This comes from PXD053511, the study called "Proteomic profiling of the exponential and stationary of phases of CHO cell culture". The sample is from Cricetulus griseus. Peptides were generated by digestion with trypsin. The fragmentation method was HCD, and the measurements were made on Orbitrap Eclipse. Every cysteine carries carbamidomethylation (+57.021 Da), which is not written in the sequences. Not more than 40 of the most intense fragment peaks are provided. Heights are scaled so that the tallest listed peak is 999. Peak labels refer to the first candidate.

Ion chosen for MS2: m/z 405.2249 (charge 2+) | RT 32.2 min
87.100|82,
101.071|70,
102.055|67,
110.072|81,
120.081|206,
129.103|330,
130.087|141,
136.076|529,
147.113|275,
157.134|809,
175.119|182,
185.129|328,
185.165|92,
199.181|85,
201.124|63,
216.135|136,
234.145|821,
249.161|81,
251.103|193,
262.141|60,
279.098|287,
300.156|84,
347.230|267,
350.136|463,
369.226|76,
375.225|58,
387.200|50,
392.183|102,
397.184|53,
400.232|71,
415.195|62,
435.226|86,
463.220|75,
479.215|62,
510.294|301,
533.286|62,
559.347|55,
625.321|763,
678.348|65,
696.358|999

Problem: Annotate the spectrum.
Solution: y1-H2O 129.103; y1-NH3 130.087; imm Y 136.076; y1 147.113; a2 157.134; b2 185.129; internal-IS 201.124; y2-H2O 216.135; y2 234.145; internal-DY-CO 251.103; internal-DY 279.098; b3 300.156; y3 347.230; internal-ADY 350.136; internal-DYI 392.183; a4 435.226; b4 463.220; internal-DYIS 479.215; y4 510.294; y5 625.321; y6-H2O 678.348; y6 696.358

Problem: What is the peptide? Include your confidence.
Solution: LADYISK (0.99)

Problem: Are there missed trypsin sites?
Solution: Count: 0.